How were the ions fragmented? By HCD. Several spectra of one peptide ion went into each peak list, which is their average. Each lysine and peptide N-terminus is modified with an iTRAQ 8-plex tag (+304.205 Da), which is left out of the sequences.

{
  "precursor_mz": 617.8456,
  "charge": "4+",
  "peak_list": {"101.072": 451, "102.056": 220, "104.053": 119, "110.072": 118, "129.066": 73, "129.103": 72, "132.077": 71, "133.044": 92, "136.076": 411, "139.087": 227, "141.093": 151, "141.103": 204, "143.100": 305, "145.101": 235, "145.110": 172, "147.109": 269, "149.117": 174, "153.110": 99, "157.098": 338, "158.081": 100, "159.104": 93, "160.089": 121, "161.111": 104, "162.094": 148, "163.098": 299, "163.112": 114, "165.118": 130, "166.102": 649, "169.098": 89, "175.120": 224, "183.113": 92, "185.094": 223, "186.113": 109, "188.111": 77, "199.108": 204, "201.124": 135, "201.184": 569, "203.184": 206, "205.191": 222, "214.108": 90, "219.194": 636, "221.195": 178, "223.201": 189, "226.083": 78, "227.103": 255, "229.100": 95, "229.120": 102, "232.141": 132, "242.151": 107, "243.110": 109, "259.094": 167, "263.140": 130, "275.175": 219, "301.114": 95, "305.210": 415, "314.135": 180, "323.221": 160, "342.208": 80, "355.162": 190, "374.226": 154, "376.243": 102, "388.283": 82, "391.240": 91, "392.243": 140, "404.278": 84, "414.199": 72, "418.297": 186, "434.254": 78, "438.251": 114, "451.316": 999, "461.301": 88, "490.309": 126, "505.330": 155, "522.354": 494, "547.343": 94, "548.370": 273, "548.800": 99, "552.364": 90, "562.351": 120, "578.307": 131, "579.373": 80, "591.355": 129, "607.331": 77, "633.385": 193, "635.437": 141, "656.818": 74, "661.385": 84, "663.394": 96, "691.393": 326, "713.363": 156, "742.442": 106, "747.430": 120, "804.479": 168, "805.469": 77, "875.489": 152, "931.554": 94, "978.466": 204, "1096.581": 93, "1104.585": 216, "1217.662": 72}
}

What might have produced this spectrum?
SLQNQVVDIAPEQYQK
Estimated probability: 0.99

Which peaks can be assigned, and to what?
101.072	imm Q
102.056	imm E
136.076	imm Y
305.210	cleaved tag
392.243	b1
451.316	y1
505.330	b2
548.800	y6²⁺
562.351	y2-NH3
579.373	y2
633.385	b3
742.442	y3
747.430	b4
875.489	b5
1096.581	y6

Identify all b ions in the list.
b1, b2, b3, b4 and b5.

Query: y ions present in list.
y1, y2, y3 and y6.